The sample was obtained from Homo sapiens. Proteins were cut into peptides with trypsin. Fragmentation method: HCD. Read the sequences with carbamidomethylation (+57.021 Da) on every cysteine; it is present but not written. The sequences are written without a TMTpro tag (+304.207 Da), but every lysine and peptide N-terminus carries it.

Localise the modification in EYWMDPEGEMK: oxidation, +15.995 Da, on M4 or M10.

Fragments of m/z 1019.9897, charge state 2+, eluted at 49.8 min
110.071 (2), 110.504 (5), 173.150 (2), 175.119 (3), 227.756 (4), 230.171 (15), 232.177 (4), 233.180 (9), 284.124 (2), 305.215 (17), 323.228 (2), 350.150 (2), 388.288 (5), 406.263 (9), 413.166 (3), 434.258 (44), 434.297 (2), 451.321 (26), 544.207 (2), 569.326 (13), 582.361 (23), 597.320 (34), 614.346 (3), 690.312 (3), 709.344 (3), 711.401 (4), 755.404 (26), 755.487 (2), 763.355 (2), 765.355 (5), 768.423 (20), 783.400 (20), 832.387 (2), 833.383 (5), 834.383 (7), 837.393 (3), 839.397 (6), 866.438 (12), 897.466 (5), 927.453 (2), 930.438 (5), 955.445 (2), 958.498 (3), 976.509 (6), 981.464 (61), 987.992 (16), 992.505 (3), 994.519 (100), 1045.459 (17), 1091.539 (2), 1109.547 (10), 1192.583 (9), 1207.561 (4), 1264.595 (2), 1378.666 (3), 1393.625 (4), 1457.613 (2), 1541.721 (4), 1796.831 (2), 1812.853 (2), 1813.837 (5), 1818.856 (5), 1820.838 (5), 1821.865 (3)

The site is M4: EYWM(ox)DPEGEMK. The observation of y(2) at 582.361, y(4) at 768.423 and y(6) at 994.519 is consistent with M4 and inconsistent with M10.

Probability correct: 0.99
Fragment ions:
y(1): 451.321
y(2): 582.361
y(3): 711.401
y(4): 768.423
y(5): 897.466
y(6): 994.519
y(7): 1109.547
b(1): 434.258
b(2): 597.320
b(3): 783.400
b(4): 930.438
b(5): 1045.459
b(9): 1457.613
y(1)-NH3: 434.297
y(6)-H2O: 976.509
y(7)-H2O: 1091.539
y(8)-CH4SO: 1192.583
y(9)-CH4SO: 1378.666
y(10)-CH4SO: 1541.721
b(4)-CH4SO: 866.438
b(5)-CH4SO: 981.464
b(7)-CH4SO: 1207.561
b(9)-CH4SO: 1393.625
a(1): 406.263
a(2): 569.326
a(3): 755.404
precursor-CH4SO++: 987.992
internal PEG: 284.124
internal YW: 350.150
internal PEGE: 413.166
internal PEGEM: 544.207
whole tag: 305.215